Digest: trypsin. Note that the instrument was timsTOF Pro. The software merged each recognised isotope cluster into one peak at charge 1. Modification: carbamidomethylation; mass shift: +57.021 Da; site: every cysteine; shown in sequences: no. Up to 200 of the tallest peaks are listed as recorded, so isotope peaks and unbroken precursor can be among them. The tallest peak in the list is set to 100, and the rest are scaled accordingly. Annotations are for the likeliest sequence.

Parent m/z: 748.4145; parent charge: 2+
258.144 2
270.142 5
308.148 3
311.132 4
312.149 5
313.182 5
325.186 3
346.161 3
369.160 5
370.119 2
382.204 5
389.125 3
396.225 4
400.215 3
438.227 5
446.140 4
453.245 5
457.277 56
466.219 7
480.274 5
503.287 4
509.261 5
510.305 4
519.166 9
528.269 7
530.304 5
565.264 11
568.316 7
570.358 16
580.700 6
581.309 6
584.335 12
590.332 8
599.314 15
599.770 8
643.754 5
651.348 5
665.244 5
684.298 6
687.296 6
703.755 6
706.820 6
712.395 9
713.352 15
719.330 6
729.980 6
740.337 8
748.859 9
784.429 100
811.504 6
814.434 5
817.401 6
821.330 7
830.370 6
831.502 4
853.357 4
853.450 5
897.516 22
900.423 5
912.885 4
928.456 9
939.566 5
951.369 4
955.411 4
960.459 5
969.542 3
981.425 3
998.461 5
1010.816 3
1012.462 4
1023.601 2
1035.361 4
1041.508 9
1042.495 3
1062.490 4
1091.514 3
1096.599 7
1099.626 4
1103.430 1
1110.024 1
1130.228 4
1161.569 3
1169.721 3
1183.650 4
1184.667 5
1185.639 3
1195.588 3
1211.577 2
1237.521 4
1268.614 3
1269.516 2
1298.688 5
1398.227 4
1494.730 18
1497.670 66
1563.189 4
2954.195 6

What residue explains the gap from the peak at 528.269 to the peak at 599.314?
The gap amounts to 71.045; the matching residue is alanine (A) at residue mass 71.037.

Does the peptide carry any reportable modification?
Negative.

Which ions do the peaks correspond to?
313.18 is b3, 382.20 is b4-18, 400.22 is b4, 503.29 is y4, 528.27 is b5, 581.31 is b6-18, 590.33 is y5, 599.31 is b6, 712.40 is b7, 784.43 is y7, 897.52 is y8, 1096.60 is y10, 1183.65 is y11

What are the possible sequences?
1. LAQSQALPPSSLQR, probability 0.99

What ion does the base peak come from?
What appears at m/z 784.429 is y7, namely the last 7 residues (PPSSLQR), charge 1+.

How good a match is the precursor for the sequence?
Theoretical m/z = 748.4150, thus error = -0.7 ppm.